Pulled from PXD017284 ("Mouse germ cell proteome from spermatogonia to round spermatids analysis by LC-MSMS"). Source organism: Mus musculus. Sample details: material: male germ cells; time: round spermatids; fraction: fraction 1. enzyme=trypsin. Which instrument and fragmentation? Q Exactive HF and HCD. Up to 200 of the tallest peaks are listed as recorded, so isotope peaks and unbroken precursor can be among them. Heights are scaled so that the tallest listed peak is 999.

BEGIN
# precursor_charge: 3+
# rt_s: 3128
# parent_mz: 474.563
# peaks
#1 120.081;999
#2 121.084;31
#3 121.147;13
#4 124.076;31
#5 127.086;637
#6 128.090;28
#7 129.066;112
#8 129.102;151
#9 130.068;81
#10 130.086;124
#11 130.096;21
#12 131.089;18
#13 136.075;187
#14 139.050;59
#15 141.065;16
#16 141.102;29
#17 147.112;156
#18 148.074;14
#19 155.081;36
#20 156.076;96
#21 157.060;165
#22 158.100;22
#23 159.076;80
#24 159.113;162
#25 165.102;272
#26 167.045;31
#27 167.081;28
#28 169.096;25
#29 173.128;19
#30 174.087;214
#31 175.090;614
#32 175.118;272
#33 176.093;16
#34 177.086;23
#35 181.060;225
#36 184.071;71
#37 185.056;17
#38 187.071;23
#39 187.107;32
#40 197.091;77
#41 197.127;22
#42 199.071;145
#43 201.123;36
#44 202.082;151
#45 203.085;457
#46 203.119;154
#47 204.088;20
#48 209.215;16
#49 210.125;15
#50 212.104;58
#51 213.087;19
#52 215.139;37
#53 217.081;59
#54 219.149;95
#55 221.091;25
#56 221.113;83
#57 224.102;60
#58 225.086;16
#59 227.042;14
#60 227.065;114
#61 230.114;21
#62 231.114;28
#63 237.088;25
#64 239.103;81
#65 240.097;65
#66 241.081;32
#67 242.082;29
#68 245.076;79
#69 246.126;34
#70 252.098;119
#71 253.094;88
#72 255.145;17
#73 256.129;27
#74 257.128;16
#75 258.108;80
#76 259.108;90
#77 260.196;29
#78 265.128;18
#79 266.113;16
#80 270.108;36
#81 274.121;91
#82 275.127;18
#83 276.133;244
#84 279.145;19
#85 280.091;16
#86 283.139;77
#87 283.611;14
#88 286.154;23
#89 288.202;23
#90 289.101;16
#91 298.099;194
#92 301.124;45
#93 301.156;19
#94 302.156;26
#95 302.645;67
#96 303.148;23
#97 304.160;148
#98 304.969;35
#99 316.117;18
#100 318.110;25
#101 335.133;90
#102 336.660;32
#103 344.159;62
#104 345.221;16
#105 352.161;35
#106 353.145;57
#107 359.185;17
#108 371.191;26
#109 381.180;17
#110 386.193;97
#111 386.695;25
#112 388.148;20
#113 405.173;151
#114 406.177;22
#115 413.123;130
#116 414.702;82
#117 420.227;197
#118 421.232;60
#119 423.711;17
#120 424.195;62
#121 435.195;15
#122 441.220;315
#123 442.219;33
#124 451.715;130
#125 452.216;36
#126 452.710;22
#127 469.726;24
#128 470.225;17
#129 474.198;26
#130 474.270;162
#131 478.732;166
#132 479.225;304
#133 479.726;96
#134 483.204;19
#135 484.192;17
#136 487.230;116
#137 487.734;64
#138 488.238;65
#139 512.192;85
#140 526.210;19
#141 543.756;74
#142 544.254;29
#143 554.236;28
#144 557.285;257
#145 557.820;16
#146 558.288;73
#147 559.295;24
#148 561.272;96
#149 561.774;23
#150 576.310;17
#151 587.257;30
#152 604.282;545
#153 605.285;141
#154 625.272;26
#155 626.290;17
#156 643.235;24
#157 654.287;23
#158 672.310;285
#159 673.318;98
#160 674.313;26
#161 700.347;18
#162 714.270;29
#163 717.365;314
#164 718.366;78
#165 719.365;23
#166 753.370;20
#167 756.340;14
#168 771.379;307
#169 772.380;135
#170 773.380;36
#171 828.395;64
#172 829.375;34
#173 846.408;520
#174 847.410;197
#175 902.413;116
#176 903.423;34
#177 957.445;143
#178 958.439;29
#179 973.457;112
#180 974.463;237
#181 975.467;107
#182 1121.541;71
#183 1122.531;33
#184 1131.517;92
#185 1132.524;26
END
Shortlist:
#1 NSVFQEIYHER | 99%
Modifications: none | Chemical formula: C63H92N18O20 | Matched intensity: 38% | Cleavages seen: 9 of 10 | Organism: Mus musculus | Measured neutral mass: 1420.667 Da | Order taken from the database: N1-S2
Identified fragments: 175.118 is y1+, 304.160 is y2+, 441.220 is y3+, 221.113 is y3++, 604.282 is y4+, 302.645 is y4++, 717.365 is y5+, 359.185 is y5++, 846.408 is y6+, 423.711 is y6++, 974.463 is y7+, 1121.541 is y8+, 561.272 is y8++, 202.082 is b2+, 286.154 is y2-H2O+, 424.195 is y3-NH3+, 587.257 is y4-NH3+, 700.347 is y5-NH3+, 828.395 is y6-H2O+, 829.375 is y6-NH3+, 414.702 is y6-H2O++, 957.445 is y7-NH3+, 478.732 is y7-H2O++, 479.225 is y7-NH3++, 184.071 is b2-H2O+, 185.056 is b2-NH3+, 283.139 is b3-H2O+, 174.087 is a2+, 371.191 is internal QEI, 405.173 is internal FQE, 120.081 is imm(F), 136.075 is imm(Y), 121.084 is imm(F) M+1, 303.148 is y4++ M+1, 406.177 is internal FQE M+1, 442.219 is y3+ M+1, 479.726 is y7-NH3++ M+1, 561.774 is y8++ M+1, 605.285 is y4+ M+1, 718.366 is y5+ M+1, 719.365 is y5+ M+2, 847.410 is y6+ M+1, 975.467 is y7+ M+1
Looks chimeric with: EDAMAMVDHC[Carbamidomethyl]LK, charge 3, m/z 473.87; its peaks: 147.112 is y1+, 245.076 is b2+, 260.196 is y2+, 420.227 is y3+, 557.285 is y4+, 672.310 is y5+, 771.379 is y6+, 902.413 is y7+, 973.457 is y8+